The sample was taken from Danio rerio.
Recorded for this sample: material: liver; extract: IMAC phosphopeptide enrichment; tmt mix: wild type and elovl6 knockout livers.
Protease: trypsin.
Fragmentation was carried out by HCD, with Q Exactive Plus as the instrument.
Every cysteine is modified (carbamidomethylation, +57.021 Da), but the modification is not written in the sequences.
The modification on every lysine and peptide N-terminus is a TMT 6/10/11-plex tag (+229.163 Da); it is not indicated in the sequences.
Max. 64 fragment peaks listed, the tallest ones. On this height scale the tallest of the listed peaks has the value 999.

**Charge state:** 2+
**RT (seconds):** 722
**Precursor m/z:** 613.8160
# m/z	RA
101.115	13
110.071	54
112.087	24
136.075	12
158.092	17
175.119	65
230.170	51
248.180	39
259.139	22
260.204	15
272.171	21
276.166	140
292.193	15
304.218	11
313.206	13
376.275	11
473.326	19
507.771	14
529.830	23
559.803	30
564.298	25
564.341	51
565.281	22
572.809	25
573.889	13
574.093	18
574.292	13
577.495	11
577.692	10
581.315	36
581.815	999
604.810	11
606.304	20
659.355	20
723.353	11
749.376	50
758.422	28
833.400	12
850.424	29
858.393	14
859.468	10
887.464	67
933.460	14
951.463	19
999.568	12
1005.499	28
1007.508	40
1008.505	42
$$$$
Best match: M[Oxidation]TSTGVETR - very strong
Modified residues: oxidation on M1
Monoisotopic mass: 1225.6175 Da
Mass error: -0.1 ppm
Bonds covered: 6 of 8
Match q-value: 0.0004
Protein: Ribosomal protein S6 kinase (rps6ka4, A0A8M2BCZ3)
Position in protein: 745-753
Organism: Danio rerio
Stretches of unproven order: T4-G5, V6-E7
Fragment matches: [(112.087, "R-NH3 immonium"), (158.092, "y1-NH3+"), (175.119, "y1+"), (230.170, "cleaved tag"), (259.139, "y2-NH3+"), (276.166, "y2+"), (565.281, "b3+"), (581.815, "parent-CH4SO++"), (604.810, "parent-H2O++"), (659.355, "b5-CH4SO+"), (723.353, "b5+"), (749.376, "y7+"), (758.422, "b6-CH4SO+"), (833.400, "y8-NH3+"), (850.424, "y8+"), (887.464, "b7-CH4SO+"), (933.460, "b7-H2O+"), (951.463, "b7+")]